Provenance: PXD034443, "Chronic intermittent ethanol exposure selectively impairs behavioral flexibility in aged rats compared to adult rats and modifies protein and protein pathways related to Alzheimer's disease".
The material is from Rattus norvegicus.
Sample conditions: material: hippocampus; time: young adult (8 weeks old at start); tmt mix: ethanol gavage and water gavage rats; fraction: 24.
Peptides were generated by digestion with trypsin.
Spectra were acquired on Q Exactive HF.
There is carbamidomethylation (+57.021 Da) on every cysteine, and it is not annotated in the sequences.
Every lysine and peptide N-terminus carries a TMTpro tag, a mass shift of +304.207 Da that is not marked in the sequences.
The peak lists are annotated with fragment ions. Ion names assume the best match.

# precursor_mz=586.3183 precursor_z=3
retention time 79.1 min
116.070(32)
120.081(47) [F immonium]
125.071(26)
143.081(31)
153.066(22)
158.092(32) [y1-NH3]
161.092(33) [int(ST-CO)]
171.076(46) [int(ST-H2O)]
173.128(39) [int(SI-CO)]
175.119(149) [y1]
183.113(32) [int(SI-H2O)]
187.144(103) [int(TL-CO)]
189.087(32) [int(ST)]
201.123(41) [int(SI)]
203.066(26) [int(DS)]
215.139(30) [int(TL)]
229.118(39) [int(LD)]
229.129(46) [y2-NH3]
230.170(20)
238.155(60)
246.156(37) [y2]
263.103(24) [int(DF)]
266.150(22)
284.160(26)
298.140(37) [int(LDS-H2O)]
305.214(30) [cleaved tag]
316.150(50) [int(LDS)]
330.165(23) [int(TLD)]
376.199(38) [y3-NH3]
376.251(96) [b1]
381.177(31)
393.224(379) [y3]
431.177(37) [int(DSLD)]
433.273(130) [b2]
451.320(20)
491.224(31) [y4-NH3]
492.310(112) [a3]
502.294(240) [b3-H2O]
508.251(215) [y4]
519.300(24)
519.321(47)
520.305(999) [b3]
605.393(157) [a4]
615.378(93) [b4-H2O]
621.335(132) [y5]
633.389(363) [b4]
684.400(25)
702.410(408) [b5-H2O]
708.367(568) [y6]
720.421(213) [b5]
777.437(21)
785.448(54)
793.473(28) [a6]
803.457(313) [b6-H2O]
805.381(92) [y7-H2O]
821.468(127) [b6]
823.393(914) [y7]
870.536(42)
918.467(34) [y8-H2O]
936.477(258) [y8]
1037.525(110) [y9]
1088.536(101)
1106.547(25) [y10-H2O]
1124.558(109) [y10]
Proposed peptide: AGSISTLDSLDFAR
Confidence in the match: 0.99
Precursor mass error: +0.2 ppm | Matched intensity: 92% | Bond coverage: 13 of 13 | Order not shown by the fragments: none